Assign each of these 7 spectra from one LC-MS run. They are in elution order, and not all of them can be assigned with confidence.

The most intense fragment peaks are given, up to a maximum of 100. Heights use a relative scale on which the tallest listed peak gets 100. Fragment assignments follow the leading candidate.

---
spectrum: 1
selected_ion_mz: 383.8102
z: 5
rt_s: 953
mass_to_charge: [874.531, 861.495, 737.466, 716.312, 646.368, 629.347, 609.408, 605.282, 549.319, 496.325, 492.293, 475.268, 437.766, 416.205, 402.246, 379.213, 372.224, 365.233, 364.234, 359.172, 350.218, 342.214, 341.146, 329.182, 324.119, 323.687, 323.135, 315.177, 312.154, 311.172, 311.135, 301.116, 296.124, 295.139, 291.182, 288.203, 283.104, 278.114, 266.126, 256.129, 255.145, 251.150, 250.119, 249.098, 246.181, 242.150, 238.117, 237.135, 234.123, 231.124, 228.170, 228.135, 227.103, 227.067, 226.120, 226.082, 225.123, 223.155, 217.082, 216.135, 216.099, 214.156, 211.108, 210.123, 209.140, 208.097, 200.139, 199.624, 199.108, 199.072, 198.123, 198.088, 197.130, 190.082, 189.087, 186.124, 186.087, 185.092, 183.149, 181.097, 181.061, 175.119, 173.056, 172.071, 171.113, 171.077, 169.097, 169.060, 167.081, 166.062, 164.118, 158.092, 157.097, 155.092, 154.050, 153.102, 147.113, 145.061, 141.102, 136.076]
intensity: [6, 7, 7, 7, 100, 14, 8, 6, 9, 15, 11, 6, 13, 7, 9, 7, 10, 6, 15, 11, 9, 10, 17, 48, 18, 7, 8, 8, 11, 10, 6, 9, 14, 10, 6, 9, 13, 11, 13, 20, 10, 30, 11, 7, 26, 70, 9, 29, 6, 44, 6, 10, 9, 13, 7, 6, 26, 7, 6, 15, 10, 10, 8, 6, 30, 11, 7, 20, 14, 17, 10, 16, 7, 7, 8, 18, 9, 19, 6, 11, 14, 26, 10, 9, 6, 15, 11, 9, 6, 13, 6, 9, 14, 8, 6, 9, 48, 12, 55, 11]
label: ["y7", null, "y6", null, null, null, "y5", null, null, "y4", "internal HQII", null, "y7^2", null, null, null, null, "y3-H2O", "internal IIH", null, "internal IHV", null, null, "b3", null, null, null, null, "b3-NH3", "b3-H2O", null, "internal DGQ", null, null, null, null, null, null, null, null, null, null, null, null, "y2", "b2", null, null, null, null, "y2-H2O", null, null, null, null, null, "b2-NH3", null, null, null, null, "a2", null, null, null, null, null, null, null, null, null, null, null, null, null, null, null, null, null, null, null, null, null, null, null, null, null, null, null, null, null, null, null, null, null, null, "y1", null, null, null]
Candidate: LQSPEDGQGKHQIIHVK at M+1, probability 0.99
Chemical formula: C83H136N26O26
Neutral mass: 1914.015 Da (M+1 peak)

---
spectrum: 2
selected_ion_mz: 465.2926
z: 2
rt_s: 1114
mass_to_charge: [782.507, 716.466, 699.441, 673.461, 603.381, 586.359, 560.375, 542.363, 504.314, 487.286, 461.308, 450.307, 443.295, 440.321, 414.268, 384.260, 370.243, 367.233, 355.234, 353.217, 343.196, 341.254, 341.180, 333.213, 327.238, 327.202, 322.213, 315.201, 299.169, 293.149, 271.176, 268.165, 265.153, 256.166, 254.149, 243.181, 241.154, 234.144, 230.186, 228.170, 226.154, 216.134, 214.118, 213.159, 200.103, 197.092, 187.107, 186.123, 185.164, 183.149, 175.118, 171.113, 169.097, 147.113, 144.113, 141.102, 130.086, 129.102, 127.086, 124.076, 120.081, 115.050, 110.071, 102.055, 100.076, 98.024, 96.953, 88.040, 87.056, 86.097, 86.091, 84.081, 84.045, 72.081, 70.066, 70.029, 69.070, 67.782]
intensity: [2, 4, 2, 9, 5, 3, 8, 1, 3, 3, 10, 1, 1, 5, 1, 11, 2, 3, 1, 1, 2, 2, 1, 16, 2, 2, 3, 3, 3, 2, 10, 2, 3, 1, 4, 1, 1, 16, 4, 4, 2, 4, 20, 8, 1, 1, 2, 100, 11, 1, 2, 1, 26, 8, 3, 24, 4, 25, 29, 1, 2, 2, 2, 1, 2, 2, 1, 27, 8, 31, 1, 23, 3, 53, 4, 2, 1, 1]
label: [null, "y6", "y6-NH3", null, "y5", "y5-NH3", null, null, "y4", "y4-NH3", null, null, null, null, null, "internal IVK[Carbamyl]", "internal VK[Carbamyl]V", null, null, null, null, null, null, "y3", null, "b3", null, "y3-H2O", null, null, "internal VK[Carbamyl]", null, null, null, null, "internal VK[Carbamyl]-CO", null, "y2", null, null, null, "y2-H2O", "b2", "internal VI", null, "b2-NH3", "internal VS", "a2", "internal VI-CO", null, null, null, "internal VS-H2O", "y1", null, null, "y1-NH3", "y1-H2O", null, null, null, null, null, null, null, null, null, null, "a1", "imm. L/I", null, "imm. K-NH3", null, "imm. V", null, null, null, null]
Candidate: NVIVK[Carbamyl]VSK, probability 0.85
Chemical formula: C41H76N12O12
Neutral mass: 928.571 Da

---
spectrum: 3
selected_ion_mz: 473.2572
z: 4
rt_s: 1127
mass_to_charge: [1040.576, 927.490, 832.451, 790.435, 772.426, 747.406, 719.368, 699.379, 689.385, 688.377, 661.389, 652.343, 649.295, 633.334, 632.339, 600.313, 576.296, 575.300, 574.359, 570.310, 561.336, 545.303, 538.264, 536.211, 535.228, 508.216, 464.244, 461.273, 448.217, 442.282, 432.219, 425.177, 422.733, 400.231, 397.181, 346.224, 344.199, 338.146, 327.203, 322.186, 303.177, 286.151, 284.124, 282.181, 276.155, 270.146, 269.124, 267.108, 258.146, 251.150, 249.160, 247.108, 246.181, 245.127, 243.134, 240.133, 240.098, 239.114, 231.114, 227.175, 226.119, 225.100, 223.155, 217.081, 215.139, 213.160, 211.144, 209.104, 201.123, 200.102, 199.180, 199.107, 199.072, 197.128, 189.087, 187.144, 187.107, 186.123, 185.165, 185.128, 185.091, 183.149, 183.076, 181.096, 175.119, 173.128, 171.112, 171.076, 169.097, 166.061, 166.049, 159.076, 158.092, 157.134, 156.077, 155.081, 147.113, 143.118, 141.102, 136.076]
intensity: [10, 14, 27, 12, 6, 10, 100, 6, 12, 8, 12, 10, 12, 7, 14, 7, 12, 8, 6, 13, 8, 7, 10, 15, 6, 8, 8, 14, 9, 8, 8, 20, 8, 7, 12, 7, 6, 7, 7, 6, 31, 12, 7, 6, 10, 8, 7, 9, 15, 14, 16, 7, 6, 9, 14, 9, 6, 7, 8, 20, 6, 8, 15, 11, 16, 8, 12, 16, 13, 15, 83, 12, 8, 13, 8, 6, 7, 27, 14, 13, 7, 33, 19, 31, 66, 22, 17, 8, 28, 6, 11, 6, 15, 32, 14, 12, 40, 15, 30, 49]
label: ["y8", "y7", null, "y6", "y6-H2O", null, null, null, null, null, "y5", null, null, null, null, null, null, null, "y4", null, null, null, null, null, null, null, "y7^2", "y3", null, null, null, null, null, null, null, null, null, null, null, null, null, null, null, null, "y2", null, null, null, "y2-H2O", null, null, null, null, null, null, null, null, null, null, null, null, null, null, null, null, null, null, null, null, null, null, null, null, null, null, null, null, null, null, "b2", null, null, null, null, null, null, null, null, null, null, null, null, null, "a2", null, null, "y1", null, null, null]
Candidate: LAQSEAHIIHESLK[Carbamidomethyl]EK, probability 0.40
Neutral mass: 1889.000 Da

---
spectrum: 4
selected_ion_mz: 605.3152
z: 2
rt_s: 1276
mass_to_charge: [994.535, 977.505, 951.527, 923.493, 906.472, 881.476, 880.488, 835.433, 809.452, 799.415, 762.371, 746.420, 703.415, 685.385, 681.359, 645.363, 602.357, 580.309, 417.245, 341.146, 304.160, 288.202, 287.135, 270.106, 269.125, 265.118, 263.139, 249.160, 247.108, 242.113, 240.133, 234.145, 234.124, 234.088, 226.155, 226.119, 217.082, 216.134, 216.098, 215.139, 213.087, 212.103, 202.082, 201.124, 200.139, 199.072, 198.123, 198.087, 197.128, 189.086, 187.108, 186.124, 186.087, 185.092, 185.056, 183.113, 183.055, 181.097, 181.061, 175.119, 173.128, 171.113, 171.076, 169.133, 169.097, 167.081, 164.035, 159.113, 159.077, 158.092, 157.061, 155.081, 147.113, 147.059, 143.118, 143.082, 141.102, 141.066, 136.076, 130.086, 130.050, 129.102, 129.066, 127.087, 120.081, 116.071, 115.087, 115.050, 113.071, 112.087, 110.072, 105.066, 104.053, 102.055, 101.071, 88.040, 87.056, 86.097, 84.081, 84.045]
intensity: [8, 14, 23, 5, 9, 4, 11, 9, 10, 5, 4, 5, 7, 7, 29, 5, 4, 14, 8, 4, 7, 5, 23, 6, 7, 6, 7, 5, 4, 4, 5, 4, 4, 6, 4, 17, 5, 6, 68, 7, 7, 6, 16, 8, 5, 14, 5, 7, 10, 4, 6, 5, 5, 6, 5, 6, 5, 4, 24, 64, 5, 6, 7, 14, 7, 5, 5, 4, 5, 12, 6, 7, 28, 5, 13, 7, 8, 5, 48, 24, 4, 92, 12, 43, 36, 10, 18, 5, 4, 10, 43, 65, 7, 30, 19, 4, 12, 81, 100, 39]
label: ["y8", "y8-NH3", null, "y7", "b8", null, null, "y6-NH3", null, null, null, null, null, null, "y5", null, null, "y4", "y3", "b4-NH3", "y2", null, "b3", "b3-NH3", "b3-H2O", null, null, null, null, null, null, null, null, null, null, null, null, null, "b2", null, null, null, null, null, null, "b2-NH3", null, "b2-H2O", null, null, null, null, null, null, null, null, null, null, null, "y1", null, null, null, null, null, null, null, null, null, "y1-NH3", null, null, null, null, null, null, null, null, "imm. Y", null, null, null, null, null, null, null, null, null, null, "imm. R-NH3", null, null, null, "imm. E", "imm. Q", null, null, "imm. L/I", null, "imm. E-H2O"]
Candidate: SQAAK[Carbamyl]TYLER, probability 0.85
Chemical formula: C51H84N16O18
Neutral mass: 1208.616 Da

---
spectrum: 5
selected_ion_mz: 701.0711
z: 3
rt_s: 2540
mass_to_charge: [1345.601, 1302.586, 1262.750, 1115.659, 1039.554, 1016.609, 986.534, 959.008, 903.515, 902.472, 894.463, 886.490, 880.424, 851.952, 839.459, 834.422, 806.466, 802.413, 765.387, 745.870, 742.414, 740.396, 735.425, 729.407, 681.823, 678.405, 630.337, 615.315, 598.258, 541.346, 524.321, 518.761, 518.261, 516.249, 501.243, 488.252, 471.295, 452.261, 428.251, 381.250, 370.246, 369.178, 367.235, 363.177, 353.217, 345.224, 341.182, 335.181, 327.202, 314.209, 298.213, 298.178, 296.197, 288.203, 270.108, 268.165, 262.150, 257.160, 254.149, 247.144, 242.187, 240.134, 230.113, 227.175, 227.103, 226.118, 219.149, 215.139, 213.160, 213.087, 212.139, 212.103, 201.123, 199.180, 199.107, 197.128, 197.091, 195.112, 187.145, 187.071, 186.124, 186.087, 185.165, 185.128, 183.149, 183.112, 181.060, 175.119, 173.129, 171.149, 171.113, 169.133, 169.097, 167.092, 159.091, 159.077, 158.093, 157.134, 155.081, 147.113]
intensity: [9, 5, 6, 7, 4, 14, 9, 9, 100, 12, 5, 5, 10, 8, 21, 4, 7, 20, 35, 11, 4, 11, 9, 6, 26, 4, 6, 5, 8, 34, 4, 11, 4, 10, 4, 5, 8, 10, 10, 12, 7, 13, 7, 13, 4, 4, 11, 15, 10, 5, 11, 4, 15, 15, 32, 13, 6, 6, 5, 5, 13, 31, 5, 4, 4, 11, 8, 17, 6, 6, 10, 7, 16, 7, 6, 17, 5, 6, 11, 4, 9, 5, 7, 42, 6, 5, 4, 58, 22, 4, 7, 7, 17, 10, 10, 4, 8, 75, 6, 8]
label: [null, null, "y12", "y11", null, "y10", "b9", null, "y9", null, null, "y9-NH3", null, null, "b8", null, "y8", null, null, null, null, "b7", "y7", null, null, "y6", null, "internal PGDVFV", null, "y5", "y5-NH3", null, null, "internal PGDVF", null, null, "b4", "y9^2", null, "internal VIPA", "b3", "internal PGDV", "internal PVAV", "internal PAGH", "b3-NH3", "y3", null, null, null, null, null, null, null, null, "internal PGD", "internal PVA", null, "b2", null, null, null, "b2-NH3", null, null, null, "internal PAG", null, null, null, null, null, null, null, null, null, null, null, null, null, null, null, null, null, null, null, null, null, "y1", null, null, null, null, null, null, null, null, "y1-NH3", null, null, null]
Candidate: [Carbamidomethyl]-AKLTPGDVFVIPAGHPVAVR, probability 0.45 / AK[Carbamidomethyl]LTPGDVFVIPAGHPVAVR, probability 0.30
Neutral mass: 2100.191 Da

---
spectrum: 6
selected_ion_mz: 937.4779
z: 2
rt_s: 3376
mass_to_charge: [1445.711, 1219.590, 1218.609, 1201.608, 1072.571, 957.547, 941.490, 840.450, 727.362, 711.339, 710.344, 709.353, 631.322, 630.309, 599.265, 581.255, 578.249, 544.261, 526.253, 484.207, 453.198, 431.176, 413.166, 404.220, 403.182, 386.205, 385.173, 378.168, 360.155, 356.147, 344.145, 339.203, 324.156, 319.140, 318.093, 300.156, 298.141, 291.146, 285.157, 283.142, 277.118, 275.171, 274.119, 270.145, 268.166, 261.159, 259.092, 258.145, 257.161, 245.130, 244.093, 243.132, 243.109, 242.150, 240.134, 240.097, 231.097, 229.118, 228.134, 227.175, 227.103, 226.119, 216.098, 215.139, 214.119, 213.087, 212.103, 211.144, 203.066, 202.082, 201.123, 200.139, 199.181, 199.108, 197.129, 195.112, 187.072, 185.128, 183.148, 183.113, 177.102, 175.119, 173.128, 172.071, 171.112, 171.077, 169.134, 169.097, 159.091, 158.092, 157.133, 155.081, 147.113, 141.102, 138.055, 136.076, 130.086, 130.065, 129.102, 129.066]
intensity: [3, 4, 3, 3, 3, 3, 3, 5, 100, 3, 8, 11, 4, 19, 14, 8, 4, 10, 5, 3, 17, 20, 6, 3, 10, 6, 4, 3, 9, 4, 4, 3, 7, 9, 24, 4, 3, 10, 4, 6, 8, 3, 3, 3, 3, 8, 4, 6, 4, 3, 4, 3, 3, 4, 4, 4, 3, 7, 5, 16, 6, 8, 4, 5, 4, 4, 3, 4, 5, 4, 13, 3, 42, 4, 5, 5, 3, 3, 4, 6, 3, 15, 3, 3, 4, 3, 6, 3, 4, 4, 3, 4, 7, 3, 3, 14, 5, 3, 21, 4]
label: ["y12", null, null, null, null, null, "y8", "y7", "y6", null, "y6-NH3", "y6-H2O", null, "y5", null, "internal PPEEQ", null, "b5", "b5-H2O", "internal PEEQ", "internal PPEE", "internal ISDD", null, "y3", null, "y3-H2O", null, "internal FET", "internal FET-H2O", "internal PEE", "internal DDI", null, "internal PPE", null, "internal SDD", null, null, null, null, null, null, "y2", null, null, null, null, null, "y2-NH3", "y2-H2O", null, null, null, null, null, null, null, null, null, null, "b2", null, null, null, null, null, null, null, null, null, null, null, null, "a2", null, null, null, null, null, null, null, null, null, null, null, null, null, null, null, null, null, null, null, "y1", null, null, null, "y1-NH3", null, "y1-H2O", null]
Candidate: IISDDIFETLPPEEQK, probability 0.99
Chemical formula: C84H132N18O30
Neutral mass: 1872.941 Da
Termini: one end was not made by the enzyme

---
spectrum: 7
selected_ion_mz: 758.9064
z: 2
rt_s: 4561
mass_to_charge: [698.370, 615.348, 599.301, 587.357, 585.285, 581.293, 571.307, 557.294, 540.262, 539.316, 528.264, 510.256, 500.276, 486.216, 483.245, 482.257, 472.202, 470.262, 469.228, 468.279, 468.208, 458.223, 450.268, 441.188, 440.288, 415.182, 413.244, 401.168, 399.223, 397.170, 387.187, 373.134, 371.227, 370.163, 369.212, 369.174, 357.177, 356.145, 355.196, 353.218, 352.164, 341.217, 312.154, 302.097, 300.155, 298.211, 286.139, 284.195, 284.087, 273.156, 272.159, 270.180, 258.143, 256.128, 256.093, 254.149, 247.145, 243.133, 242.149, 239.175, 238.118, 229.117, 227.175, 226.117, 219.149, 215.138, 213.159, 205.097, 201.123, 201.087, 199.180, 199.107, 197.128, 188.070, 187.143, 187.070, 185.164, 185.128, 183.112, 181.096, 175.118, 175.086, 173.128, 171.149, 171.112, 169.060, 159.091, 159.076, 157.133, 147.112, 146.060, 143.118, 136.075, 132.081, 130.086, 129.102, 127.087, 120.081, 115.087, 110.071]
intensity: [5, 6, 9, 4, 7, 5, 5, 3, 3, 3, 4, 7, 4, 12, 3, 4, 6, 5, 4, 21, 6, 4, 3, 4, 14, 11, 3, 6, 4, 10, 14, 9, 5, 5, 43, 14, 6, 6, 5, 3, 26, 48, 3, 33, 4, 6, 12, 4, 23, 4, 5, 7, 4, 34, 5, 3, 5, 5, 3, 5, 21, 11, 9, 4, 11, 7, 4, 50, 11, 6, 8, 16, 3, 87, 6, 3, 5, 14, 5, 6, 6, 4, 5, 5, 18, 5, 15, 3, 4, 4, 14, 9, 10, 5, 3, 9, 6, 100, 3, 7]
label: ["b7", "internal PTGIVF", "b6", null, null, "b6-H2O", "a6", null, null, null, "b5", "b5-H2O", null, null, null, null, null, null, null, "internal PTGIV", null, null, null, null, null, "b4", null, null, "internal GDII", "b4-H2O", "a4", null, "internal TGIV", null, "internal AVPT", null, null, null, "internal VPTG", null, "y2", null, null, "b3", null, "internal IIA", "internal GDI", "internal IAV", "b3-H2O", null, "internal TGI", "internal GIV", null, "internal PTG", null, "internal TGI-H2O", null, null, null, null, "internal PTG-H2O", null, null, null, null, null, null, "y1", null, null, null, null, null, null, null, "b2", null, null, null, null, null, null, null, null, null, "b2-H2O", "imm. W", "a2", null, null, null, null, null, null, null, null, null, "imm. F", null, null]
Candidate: EGDIIAVPTGIVFW, probability 0.99
Chemical formula: C73H109N15O20
Neutral mass: 1515.798 Da
Termini: one end was not made by the enzyme

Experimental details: Digest: trypsin. Fragmentation was carried out by HCD.